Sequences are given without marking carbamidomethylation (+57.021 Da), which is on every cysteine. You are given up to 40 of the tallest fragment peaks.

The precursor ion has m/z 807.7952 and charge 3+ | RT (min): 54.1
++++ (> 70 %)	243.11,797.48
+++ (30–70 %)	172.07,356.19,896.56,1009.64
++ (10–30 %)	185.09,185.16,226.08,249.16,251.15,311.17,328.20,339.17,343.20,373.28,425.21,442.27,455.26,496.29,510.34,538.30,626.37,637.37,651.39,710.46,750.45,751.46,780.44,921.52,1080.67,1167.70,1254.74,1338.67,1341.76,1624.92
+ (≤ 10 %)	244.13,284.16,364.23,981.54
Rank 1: [Carbamyl]-QAIVDKVPSVSSSALVSSLHLLK (prob. 99%)
Mods: carbamylation on the N-terminus | Molecular formula: C107H185N29O34 | Intensity explained: 79% | Bonds covered: 16 of 22 | Protein match: Coatomer subunit gamma-1 (COPG1, Q9Y678) | Precursor neutral mass: 2420.364 Da
Fragment ions: {"b1": 172.07, "internal PS": 185.09, "b2-NH3": 226.08, "b2": 243.11, "internal DK": 244.13, "internal LH": 251.15, "internal VPS": 284.16, "a3": 328.20, "b3-NH3": 339.17, "internal VDK": 343.20, "b3": 356.19, "internal LHL": 364.23, "y3": 373.28, "internal SSLH": 425.21, "internal VDKV": 442.27, "b4": 455.26, "y4": 510.34, "y6": 710.46, "b7-NH3": 780.44, "y7": 797.48, "y8": 896.56, "b9": 981.54, "y9": 1009.64, "y10": 1080.67, "y11": 1167.70, "y12": 1254.74, "y13": 1341.76, "y16": 1624.92}

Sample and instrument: Sample organism: Homo sapiens. The sample: material: lung tissue; clinical group: lung squamous cell carcinoma tumor; method: label-free LC-MS/MS, Q Exactive, basic reversed-phase fractionation; fraction: bRPLC fraction 07. Digestion protease: trypsin. Fragmentation type: HCD.